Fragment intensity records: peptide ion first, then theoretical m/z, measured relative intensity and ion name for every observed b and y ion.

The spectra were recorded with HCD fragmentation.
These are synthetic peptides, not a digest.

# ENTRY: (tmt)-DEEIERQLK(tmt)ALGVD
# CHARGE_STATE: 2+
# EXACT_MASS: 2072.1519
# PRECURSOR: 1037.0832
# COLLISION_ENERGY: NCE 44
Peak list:
#1 233.113,30 [y2]
#2 345.197,819 [b1]
#3 474.240,589 [b2]
#4 565.288,40 [b7 2+]
#5 603.282,999 [b3]
#6 614.882,90 [y9 2+]
#7 621.830,40 [b8 2+]
#8 716.366,320 [b4]
#9 800.459,340 [b9 2+]
#10 831.514,120 [y6]
#11 835.978,120 [b10 2+]
#12 845.409,360 [b5]
#13 864.988,70 [y13 2+]
#14 892.520,70 [b11 2+]
#15 921.030,100 [b12 2+]
#16 1001.510,200 [b6]
#17 1072.656,60 [y8]
#18 1228.757,40 [y9]
#19 1242.653,100 [b8]

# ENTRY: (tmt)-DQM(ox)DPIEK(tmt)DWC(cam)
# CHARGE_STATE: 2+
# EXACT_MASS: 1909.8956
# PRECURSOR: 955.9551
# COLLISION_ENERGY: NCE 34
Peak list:
#1 179.048,73 [y1]
#2 345.197,999 [b1]
#3 365.128,36 [y2]
#4 473.256,418 [b2]
#5 588.800,18 [y7 2+]
#6 620.291,36 [b3]
#7 716.381,36 [b8 2+]
#8 735.318,345 [b4]
#9 773.895,236 [b9 2+]
#10 837.413,291 [y4]
#11 866.934,36 [b10 2+]
#12 945.455,18 [b6]
#13 966.455,182 [y5]
#14 1074.497,36 [b7]
#15 1079.539,36 [y6]
#16 1176.592,818 [y7]
#17 1291.619,73 [y8]

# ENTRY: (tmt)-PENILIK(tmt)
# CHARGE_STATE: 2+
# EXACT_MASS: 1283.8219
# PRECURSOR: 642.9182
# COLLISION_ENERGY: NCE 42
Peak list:
#1 327.223,20 [b1]
#2 376.276,999 [y1]
#3 456.266,470 [b2]
#4 489.360,490 [y2]
#5 570.308,799 [b3]
#6 602.444,400 [y3]
#7 683.393,470 [b4]
#8 715.528,90 [y4]
#9 796.477,420 [b5]
#10 829.571,90 [y5]
#11 909.561,130 [b6]
#12 958.613,30 [y6]

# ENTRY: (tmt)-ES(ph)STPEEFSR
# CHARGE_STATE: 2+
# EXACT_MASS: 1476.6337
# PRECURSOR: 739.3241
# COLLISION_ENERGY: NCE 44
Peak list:
#1 175.119,999 [y1]
#2 262.151,230 [y2]
#3 359.213,699 [b1]
#4 409.219,589 [y3]
#5 526.211,50 [b2]
#6 538.262,500 [y4]
#7 667.305,60 [y5]
#8 714.291,40 [b4]
#9 764.357,420 [y6]
#10 865.405,70 [y7]
#11 952.437,130 [y8]